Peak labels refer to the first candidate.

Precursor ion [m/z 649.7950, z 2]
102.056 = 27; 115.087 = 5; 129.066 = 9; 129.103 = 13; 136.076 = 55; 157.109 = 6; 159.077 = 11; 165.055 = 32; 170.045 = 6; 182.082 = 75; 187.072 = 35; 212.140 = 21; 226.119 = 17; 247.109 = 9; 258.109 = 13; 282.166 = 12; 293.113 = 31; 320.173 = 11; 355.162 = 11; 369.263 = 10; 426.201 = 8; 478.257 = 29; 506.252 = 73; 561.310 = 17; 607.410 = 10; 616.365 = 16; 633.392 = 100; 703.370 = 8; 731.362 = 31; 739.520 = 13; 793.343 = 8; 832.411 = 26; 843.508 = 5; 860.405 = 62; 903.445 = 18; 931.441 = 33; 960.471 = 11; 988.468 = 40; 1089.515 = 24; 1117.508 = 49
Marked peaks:
182.082 y_1 +Y
793.343 y_7
320.173 b_2 +RY
506.252 b_3 +W
731.362 b_5 +PQ
860.405 b_6 +E
931.441 b_7 +A
988.468 b_8 +G
1117.508 b_9 +E
293.113 y_2-H2O
478.257 a_3
703.370 a_5
832.411 a_6
903.445 a_7
960.471 a_8
1089.515 a_9
129.066 int. AG
159.077 int. GE-CO
187.072 int. GE
226.119 int. PQ
258.109 int. QE
355.162 int. PQE
426.201 int. PQEA
102.056 imm E
136.076 imm Y
Putative IDs:
- RYWPQEAGEY | 0.99
PTMs: none
Theoretical neutral mass: 1297.5728 Da
Matched intensity: 72%
Backbone bonds with an ion: 7 of 9
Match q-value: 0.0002
Protein's organism: Homo sapiens

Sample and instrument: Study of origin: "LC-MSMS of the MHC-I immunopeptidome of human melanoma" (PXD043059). Biological source: Homo sapiens. The peptides were analyzed without enzymatic digestion. Note that the instrument was orbitrap.